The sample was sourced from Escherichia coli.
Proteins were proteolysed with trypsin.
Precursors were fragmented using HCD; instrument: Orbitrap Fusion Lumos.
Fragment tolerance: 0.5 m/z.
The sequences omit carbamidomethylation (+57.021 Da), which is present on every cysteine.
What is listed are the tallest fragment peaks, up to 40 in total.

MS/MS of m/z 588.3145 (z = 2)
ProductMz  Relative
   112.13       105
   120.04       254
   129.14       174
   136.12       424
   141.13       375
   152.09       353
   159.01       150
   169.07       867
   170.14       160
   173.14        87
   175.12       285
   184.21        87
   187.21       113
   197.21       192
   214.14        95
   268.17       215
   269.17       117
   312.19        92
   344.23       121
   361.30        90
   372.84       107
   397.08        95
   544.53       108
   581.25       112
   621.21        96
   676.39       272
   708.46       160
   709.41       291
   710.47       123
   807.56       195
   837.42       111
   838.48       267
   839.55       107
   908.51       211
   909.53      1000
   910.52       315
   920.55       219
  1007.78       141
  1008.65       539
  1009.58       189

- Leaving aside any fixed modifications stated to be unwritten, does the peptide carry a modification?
  Nope.

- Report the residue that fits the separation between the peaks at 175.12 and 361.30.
  Taking the difference yields 186.18, in agreement with tryptophan (W), residue mass 186.08.

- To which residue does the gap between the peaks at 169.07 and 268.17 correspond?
  The gap equals 99.10 and corresponds to valine (V), which has a residue mass of 99.07.

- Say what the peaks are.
  175.12 [y1 +R], 361.30 [y2 +W], 708.46 [y5 +SFI], 837.42 [y6 +E], 908.51 [y7 +A], 169.07 [b2 +AP], 268.17 [b3 +V], 344.23 [y2-17], 141.13 [a2], 120.04 [immonium F], 159.01 [immonium W]

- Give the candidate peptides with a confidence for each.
  APVAESFIWR, probability 99%

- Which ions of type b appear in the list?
  b2 and b3.

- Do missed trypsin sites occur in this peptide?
  None present.